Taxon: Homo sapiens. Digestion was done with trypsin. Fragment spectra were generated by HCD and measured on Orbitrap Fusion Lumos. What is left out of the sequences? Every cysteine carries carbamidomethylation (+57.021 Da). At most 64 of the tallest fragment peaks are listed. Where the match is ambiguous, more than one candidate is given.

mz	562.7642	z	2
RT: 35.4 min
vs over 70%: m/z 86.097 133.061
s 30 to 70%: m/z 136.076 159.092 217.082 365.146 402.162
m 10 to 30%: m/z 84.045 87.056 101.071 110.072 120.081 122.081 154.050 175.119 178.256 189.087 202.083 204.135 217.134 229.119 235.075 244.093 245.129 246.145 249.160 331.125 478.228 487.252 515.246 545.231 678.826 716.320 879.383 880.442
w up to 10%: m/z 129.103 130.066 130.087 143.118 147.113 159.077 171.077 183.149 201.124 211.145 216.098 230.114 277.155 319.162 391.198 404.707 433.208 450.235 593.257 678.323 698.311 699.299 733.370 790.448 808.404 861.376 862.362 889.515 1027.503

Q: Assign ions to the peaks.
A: 133.061: y1, 246.145: y2, 159.077: b2, 402.162: b4, 515.246: b5, 716.320: b7, 879.383: b8, 229.119: y2-NH3, 391.198: y3-H2O, 593.257: y5-NH3, 698.311: b7-H2O, 699.299: b7-NH3, 861.376: b8-H2O, 862.362: b8-NH3, 487.252: a5, 201.124: int. IS, 202.083: int. SN, 216.098: int. SQ, 244.093: int. QD, 249.160: int. YL-CO, 277.155: int. YL, 331.125: int. SQD, 365.146: int. SNY, 478.228: int. ISNY, 84.045: Q-NH3 immonium, 86.097: L/I immonium, 87.056: N immonium, 101.071: Q immonium, 136.076: Y immonium

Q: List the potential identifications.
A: ASQDISNYLN (99%)